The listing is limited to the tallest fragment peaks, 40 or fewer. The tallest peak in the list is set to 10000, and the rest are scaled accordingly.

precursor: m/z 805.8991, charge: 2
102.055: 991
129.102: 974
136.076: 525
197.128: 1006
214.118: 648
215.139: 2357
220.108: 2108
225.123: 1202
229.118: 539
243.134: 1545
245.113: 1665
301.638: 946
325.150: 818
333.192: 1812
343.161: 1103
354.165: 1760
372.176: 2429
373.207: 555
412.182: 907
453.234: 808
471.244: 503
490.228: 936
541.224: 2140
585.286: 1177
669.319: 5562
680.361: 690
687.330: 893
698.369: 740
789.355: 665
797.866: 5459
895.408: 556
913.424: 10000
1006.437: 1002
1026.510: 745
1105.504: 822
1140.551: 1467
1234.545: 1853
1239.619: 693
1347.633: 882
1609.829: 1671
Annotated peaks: 245.11 = y2, 373.21 = y3, 687.33 = y6, 913.42 = y8, 1026.51 = y9, 1140.55 = y10, 1239.62 = y11, 243.13 = b2, 372.18 = b3, 471.24 = b4, 585.29 = b5, 698.37 = b6, 669.32 = y6-18, 895.41 = y8-18, 225.12 = b2-18, 354.17 = b3-18, 453.23 = b4-18, 680.36 = b6-18, 102.06 = a1, 215.14 = a2, 214.12 = internal-VN, 229.12 = internal-EV, 325.15 = internal-EVN-18, 343.16 = internal-EVN, 412.18 = internal-PEGQ, 541.22 = internal-PEGQE
Assignment: EIEVNIPEGQEKPE
Certainty: 0.99
PTMs: none
Theoretical neutral mass: 1609.7835 Da
Precursor error: +0.1 ppm
Intensity explained: 67%
Backbone bonds with an ion: 8 of 13
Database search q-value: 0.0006
Specificity: one end was not made by the enzyme

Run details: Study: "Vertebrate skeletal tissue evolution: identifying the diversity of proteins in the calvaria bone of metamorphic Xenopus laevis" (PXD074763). The sample was taken from Xenopus laevis. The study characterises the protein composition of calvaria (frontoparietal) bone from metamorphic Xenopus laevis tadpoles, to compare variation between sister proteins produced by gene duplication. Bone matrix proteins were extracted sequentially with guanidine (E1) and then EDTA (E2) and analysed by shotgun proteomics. Sample details: material: calvaria bone (frontoparietal); time: stage NF60 (metamorphic tadpole). Proteins were subjected to digestion with trypsin. The experiment used Q Exactive HF-X as its mass spectrometer. Where isotope peaks gave a fragment's charge, it was converted to its singly charged m/z.